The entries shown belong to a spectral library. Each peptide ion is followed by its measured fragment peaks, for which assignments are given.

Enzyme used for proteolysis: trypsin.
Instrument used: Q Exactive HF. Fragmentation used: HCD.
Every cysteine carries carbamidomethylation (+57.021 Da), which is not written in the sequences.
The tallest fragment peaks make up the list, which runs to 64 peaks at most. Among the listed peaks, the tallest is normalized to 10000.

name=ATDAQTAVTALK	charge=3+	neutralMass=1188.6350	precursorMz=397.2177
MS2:
100.076: 1774; 101.071: 1152 (Imm-Q); 102.055: 913
104.053: 1089; 110.072: 1634; 120.081: 3951
127.086: 899; 129.065: 1363; 129.102: 3702 (y1-H2O)
130.087: 2584 (y1-NH3); 136.076: 10000; 141.065: 1171
145.097: 3093 (a2); 147.113: 4468 (y1); 155.081: 1151 (b2-H2O)
156.113: 2115; 157.133: 1289; 158.092: 785
159.076: 1954; 159.091: 918; 159.113: 1940
161.092: 843; 173.092: 2624 (b2); 173.128: 2709
175.119: 3065; 183.113: 671; 187.071: 1114
201.124: 1454; 207.112: 2963; 212.103: 1393
217.082: 2833; 233.163: 819; 235.107: 1136
236.630: 1091; 240.097: 1636; 245.635: 864
253.128: 1264; 254.152: 2052; 258.107: 1237
260.196: 2825 (y2); 266.018: 779; 270.107: 1129 (b3-H2O)
285.627: 876; 288.120: 1640 (b3); 315.130: 931 (int(DAQ))
322.186: 784; 331.231: 1167 (y3); 338.180: 1130
375.135: 787; 379.106: 768; 387.163: 994
432.282: 3811 (y4); 435.264: 824; 445.279: 662
505.274: 1362; 531.351: 3549 (y5); 538.296: 1723
550.299: 1963; 558.363: 2810; 595.303: 884
602.384: 1193 (y6); 629.395: 2561; 703.427: 889 (y7)
796.450: 911
$$$$
Est. probability: 99%

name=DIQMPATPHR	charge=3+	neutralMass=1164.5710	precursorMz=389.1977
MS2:
101.060: 2048; 101.071: 624 (Imm-Q); 102.055: 436
104.053: 644 (Imm-M); 110.072: 1390 (Imm-H); 111.044: 5093
120.081: 2128; 129.055: 7461; 129.102: 1853
130.086: 517; 133.086: 4136; 136.076: 2335
141.102: 1366; 147.065: 4080; 147.113: 929
149.045: 564; 156.102: 1337; 167.055: 243
167.081: 1406; 169.097: 760; 174.992: 1178
175.119: 3335 (y1); 176.989: 697; 177.112: 1586
183.112: 1859; 184.108: 989; 195.088: 1515
199.180: 491; 201.123: 10000 (a2); 214.100: 745
215.139: 537; 223.064: 528; 226.794: 248
229.117: 861 (b2); 232.111: 621; 242.095: 250
246.636: 238 (y4-H2O++); 252.996: 605; 274.186: 301
299.061: 241; 330.682: 748 (y6-H2O++); 339.687: 1718 (y6++)
355.069: 2003; 357.177: 289 (b3); 358.151: 443
371.227: 1852; 392.199: 234 (y3-NH3); 393.204: 604
405.208: 936 (y7++); 409.229: 2002 (y3); 421.716: 609
437.214: 1086; 446.270: 433; 485.284: 1729
499.302: 483; 510.277: 679 (y4); 536.281: 254
552.276: 2069; 581.316: 1078 (y5); 616.373: 619
635.277: 781; 648.346: 1079; 660.338: 248
678.367: 3137 (y6)
$$$$
Est. probability: 99%